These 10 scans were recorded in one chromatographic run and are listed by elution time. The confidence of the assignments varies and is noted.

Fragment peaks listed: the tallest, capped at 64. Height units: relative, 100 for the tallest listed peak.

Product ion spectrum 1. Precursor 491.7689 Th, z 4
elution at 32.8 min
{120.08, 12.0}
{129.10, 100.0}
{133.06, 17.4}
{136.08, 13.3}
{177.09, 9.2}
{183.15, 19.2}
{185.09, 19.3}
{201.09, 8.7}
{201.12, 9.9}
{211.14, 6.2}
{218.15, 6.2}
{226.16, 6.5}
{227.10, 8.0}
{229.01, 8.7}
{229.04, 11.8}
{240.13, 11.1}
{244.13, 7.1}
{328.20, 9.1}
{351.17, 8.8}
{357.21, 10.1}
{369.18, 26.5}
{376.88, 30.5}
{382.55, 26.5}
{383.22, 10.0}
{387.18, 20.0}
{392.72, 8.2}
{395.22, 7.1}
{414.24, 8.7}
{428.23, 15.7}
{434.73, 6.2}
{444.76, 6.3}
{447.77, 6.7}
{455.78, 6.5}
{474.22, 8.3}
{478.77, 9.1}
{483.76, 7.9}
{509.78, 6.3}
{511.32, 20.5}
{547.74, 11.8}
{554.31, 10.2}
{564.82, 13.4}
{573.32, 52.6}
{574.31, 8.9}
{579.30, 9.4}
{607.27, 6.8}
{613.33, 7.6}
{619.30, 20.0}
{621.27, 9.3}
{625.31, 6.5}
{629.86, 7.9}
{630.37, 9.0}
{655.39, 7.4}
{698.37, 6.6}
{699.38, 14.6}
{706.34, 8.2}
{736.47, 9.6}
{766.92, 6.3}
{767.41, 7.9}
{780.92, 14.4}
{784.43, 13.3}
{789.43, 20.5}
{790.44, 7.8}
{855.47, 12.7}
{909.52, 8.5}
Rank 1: KEVPIHRVADISGDTQKA 0.90
PTMs: none; Chemical formula: C84H142N26O28; Precursor error: -1.1 ppm; Taxon: Homo sapiens; Observed mass: 1963.046 Da; Order taken from the database: K1-V3, P4-D10, G13-Q16, K17-A18
Labelled peaks: 201.12 = y2-NH3; 218.15 = y2; 240.13 = b2-H2O; 328.20 = y3-H2O; 357.21 = b3; 382.55 = b10^3; 564.82 = b10-NH3^2; 573.32 = b10^2; 619.30 = y6; 629.86 = b11^2; 630.37 = b11^2 iso1; 706.34 = y7

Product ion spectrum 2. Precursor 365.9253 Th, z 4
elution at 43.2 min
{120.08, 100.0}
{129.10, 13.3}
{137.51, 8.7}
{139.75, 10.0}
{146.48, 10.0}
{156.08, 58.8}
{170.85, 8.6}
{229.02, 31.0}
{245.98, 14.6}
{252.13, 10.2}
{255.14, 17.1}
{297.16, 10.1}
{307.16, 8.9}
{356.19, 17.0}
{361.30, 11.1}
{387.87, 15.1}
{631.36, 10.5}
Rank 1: KHEAFETDFTVH 0.90
PTMs: none; Chemical formula: C66H93N17O21; Precursor error: -0.8 ppm; Taxon: Homo sapiens; Observed mass: 1459.672 Da; Order taken from the database: K1-F5, E6-D8
Labelled peaks: 120.08 = imm(F); 156.08 = y1; 252.13 = y4^2; 255.14 = y2; 307.16 = b5^2; 356.19 = y3

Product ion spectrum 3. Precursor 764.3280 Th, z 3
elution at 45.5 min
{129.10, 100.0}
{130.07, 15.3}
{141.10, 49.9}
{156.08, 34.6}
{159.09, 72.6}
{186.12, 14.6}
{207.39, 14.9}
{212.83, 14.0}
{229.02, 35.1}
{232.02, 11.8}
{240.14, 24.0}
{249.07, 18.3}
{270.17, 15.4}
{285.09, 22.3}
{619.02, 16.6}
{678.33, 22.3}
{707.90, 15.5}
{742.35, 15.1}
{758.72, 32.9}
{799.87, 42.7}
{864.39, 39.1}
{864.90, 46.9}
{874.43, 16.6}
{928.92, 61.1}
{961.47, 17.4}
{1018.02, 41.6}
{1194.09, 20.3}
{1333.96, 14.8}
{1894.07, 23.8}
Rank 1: KGAAAEIREQGDGAEDEEWDD 0.90
PTMs: none; Chemical formula: C93H139N27O41; Precursor error: -0.0 ppm; Taxon: Homo sapiens; Observed mass: 2289.962 Da; Order taken from the database: K1-G2, A3-E15
Labelled peaks: 159.09 = imm(W); 186.12 = b2; 240.14 = b3-NH3; 249.07 = y2; 742.35 = b15^2; 799.87 = b16^2; 864.39 = b17^2; 864.90 = b17^2 iso1; 928.92 = b18^2

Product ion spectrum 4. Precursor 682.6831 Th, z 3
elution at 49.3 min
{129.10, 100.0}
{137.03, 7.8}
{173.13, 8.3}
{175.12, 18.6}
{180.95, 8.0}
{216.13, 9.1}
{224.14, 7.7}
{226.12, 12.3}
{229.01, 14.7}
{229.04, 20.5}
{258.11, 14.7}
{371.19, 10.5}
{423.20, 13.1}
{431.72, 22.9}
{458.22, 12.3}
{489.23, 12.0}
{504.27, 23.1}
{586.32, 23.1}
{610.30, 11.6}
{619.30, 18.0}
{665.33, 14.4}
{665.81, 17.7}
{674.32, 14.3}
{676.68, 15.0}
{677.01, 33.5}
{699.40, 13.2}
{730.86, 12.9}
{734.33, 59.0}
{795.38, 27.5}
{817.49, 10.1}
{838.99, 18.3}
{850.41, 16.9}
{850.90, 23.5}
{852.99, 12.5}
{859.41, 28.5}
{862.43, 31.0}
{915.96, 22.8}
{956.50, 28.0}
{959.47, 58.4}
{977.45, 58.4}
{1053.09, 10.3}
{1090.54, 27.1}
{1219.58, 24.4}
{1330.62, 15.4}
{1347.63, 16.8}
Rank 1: KSIQEIQELDKDDESLR 0.99
PTMs: none; Chemical formula: C85H144N24O34; Precursor error: -0.1 ppm; Taxon: Homo sapiens; Observed mass: 2045.027 Da; Order taken from the database: E14-L16
Labelled peaks: 175.12 = y1; 216.13 = b2; 258.11 = internal-QE; 371.19 = internal-IQE; 423.20 = y7-NH3^2; 431.72 = y7^2; 458.22 = internal-SIQE; 489.23 = y8^2; 504.27 = y4; 586.32 = b5; 610.30 = y10^2; 619.30 = y5; 665.33 = y11-H2O^2; 665.81 = y11-NH3^2; 674.32 = y11^2; 676.68 = prec-H2O^3; 677.01 = prec-NH3^3; 699.40 = b6; 730.86 = y12^2; 734.33 = y6; 795.38 = y13^2; 850.41 = y14-H2O^2; 850.90 = y14-NH3^2; 859.41 = y14^2; 862.43 = y7; 915.96 = y15^2; 956.50 = b8; 959.47 = y16^2; 977.45 = y8; 1090.54 = y9; 1219.58 = y10; 1330.62 = y11-NH3; 1347.63 = y11

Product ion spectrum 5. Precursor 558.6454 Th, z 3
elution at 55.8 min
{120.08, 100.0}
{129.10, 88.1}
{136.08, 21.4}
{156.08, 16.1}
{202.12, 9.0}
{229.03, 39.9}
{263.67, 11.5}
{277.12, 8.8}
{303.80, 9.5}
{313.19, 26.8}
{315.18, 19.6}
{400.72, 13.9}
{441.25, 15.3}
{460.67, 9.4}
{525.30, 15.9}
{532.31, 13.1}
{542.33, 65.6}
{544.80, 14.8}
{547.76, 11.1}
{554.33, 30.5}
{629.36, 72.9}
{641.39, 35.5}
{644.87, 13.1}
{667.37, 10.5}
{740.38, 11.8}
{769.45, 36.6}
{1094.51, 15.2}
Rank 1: KTVNVVQFEPSKGAIG 0.90
PTMs: none; Chemical formula: C75H124N20O23; Precursor error: -0.3 ppm; Taxon: Homo sapiens; Observed mass: 1672.914 Da; Order taken from the database: K1-V5, V6-Q7, F8-E9, S11-G16
Labelled peaks: 120.08 = imm(F); 277.12 = internal-FE; 313.19 = internal-VNV; 315.18 = y7^2; 525.30 = b5-NH3; 532.31 = y6; 542.33 = b5; 629.36 = y7; 769.45 = b7

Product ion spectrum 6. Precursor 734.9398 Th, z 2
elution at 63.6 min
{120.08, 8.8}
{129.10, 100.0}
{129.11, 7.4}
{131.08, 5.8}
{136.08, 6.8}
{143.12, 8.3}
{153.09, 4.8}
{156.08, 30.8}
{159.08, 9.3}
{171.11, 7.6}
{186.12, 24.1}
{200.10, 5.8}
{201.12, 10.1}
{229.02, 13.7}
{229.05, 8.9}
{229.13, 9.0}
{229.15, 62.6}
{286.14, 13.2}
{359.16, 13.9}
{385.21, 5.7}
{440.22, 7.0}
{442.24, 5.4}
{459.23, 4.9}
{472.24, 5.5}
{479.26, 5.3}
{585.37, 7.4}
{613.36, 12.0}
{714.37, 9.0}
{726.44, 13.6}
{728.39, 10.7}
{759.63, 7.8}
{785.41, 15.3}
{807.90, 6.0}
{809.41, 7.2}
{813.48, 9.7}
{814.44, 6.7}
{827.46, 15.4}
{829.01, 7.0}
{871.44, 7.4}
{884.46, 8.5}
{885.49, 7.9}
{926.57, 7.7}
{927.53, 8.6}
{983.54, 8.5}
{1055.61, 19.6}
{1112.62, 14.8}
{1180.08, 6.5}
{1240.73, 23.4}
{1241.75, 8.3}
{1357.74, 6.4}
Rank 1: KLGGSAVISLEGKPL 0.99
PTMs: none; Chemical formula: C66H117N17O20; Precursor error: -0.7 ppm; Taxon: Homo sapiens; Observed mass: 1467.865 Da; Order taken from the database: K1-V7, P14-L15
Labelled peaks: 229.15 = y2; 585.37 = a7; 613.36 = b7; 726.44 = b8; 813.48 = b9; 926.57 = b10; 1055.61 = b11; 1112.62 = b12; 1240.73 = b13

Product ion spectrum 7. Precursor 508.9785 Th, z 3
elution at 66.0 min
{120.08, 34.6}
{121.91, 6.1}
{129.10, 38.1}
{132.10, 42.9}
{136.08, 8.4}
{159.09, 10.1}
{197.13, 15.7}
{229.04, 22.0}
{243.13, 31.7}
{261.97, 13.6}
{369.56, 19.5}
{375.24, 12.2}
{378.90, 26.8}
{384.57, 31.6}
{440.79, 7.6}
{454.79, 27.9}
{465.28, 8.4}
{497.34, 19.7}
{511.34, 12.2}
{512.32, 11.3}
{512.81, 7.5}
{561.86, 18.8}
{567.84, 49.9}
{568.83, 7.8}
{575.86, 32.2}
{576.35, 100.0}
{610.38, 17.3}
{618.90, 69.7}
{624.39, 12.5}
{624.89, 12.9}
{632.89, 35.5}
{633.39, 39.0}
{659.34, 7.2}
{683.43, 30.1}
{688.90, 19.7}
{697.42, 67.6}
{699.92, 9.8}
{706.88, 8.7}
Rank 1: KDIRIRQLQLEL 0.90
PTMs: none; Chemical formula: C67H121N21O19; Precursor error: -0.7 ppm; Taxon: Homo sapiens; Observed mass: 1523.914 Da; Order taken from the database: K1-L8
Labelled peaks: 132.10 = y1; 243.13 = y2-H2O; 512.32 = b8^2; 567.84 = b9-NH3^2; 575.86 = y9-H2O^2; 576.35 = b9^2; 632.89 = b10^2; 633.39 = b10^2 iso1; 688.90 = b11-NH3^2; 697.42 = b11^2

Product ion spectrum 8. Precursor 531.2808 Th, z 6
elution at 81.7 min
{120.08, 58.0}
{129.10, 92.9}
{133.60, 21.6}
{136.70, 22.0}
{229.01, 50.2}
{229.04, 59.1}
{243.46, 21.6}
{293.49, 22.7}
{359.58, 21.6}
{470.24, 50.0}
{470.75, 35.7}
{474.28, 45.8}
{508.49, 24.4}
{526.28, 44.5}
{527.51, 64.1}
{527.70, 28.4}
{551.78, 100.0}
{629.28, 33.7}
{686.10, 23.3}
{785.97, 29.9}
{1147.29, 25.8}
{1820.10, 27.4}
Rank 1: KKTSFGSLKDEDRIFTNLYGRHDWRL 0.60
Observed mass: 3181.641 Da
Labelled peaks: 120.08 = imm(F); 129.10 = b2^2; 470.24 = y7^2; 474.28 = y3; 551.78 = y8^2

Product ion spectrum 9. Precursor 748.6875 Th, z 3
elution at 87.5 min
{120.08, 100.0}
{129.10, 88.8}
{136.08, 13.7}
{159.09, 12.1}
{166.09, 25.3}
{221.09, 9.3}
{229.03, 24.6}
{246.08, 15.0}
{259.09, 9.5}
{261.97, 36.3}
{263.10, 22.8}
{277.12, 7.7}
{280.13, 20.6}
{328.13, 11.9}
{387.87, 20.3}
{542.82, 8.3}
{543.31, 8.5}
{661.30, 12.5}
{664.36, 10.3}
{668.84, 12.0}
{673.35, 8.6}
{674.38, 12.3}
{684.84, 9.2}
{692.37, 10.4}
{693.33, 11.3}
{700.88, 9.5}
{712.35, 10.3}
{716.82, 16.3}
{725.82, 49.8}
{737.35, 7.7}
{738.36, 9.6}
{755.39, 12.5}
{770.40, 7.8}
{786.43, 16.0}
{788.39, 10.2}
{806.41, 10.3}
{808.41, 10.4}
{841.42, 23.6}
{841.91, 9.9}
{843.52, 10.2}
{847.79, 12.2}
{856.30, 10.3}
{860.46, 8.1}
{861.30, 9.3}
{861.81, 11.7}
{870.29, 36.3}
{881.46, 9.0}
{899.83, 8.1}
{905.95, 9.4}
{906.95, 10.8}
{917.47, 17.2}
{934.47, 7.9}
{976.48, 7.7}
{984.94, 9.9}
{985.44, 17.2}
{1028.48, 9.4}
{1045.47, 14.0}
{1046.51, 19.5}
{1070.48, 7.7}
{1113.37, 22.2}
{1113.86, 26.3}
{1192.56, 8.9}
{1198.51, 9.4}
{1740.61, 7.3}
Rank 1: KFFWEMAEEEGWIREKE 0.90
PTMs: none; Chemical formula: C104H146N24O30S; Precursor error: +2.2 ppm; Taxon: Homo sapiens; Observed mass: 2243.041 Da; Order taken from the database: K1-E5, M6-E9, I13-E15, K16-E17
Labelled peaks: 120.08 = imm(F); 159.09 = imm(W); 674.38 = y5; 738.36 = b5; 860.46 = y6; 917.47 = y7; 984.94 = b15^2; 985.44 = b15^2 iso1; 1046.51 = y8; 1198.51 = b9

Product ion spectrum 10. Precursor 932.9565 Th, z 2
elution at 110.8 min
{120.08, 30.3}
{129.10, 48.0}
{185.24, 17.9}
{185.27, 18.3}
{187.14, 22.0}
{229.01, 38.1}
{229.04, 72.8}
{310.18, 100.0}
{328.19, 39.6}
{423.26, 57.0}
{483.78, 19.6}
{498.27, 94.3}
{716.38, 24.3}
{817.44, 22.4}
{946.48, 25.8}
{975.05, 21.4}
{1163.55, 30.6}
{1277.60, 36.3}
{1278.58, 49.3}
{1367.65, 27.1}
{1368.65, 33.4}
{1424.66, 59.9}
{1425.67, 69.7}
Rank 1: [Acetyl]-ALTLFDTDEYRPPVW 0.90
PTMs: acetylation on the N-terminus; Chemical formula: C88H125N19O26; Precursor error: -3.1 ppm; Taxon: Homo sapiens; Observed mass: 1863.898 Da; Order taken from the database: A1-T3, D6-D8, Y10-R11, P12-W15
Labelled peaks: 120.08 = imm(F); 310.18 = b3-H2O; 328.19 = b3; 423.26 = b4-H2O; 498.27 = y4; 817.44 = y6; 946.48 = y7; 1277.60 = y10; 1367.65 = b11; 1368.65 = b11 iso1; 1424.66 = y11; 1425.67 = y11 iso1

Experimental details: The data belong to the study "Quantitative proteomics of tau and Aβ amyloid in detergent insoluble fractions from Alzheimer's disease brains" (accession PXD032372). The sample under study is from Homo sapiens. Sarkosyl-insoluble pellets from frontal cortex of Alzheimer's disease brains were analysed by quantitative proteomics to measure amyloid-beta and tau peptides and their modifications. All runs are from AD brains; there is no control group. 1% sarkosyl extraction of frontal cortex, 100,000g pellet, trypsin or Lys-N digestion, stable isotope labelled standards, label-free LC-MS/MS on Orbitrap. Experimental condition: material: frontal cortex; clinical group: Alzheimer's disease. Digestion of the proteins employed Lys-N. Instrument: Orbitrap Eclipse; fragmentation: HCD.